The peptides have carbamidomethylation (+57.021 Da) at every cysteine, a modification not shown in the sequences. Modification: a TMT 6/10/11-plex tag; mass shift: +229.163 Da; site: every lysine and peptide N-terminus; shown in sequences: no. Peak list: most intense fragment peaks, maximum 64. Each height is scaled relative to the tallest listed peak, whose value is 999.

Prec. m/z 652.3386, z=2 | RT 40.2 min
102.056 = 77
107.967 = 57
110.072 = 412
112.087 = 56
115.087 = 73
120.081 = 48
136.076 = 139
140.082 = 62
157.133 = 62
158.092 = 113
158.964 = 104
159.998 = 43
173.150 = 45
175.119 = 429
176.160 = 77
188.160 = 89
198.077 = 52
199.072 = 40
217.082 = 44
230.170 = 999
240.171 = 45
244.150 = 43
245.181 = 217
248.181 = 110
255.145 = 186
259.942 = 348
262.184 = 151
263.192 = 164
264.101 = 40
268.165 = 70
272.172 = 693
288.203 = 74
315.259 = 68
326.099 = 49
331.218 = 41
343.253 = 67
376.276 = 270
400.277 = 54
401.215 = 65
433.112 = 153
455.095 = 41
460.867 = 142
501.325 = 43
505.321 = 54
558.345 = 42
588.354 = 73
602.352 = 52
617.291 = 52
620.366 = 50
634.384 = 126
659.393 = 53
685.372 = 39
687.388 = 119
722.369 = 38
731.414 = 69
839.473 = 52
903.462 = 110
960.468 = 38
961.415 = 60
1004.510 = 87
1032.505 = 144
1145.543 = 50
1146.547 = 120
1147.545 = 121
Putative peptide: LGTGESEEPR
Probability: 0.99
Elemental formula: C51[13C]4H91N14[15N]O21
Error: +0.6 ppm
Protein match: 182 kDa tankyrase-1-binding protein (Tnks1bp1, P58871)
Residues: 1202-1211
Organism: Mus musculus
Fragment ions:
102.056 = 77 immonium E
107.967 = 57 ?
110.072 = 412 ?
112.087 = 56 immonium R-NH3
115.087 = 73 ?
120.081 = 48 ?
136.076 = 139 ?
140.082 = 62 ?
157.133 = 62 ?
158.092 = 113 y1-NH3
158.964 = 104 ?
159.998 = 43 ?
173.150 = 45 ?
175.119 = 429 y1
176.160 = 77 ?
188.160 = 89 ?
198.077 = 52 ?
199.072 = 40 ?
217.082 = 44 ?
230.170 = 999 cleaved tag
240.171 = 45 ?
244.150 = 43 ?
245.181 = 217 ?
248.181 = 110 ?
255.145 = 186 y2-NH3
259.942 = 348 ?
262.184 = 151 ?
263.192 = 164 ?
264.101 = 40 ?
268.165 = 70 ?
272.172 = 693 y2
288.203 = 74 ?
315.259 = 68 a1
326.099 = 49 ?
331.218 = 41 ?
343.253 = 67 b1
376.276 = 270 ?
400.277 = 54 b2
401.215 = 65 y3
433.112 = 153 ?
455.095 = 41 ?
460.867 = 142 ?
501.325 = 43 b3
505.321 = 54 ?
558.345 = 42 b4
588.354 = 73 ?
602.352 = 52 ?
617.291 = 52 y5
620.366 = 50 ?
634.384 = 126 ?
659.393 = 53 a5
685.372 = 39 ?
687.388 = 119 b5
722.369 = 38 ?
731.414 = 69 ?
839.473 = 52 ?
903.462 = 110 b7
960.468 = 38 ?
961.415 = 60 y9
1004.510 = 87 a8
1032.505 = 144 b8
1145.543 = 50 ?
1146.547 = 120 ?
1147.545 = 121 ?

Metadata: The sample under study is from Mus musculus. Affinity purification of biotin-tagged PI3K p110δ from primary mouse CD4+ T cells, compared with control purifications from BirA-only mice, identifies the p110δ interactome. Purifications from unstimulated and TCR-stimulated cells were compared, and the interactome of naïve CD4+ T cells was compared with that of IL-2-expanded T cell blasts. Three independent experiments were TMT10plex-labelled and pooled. The sample: material: CD4+ T cell blasts; extract: streptavidin affinity purification; mixed: p110δ-AviTag vs control pull-down, unstimulated vs TCR-stimulated. The digestion used trypsin. Data were collected with HCD fragmentation on Q Exactive Plus.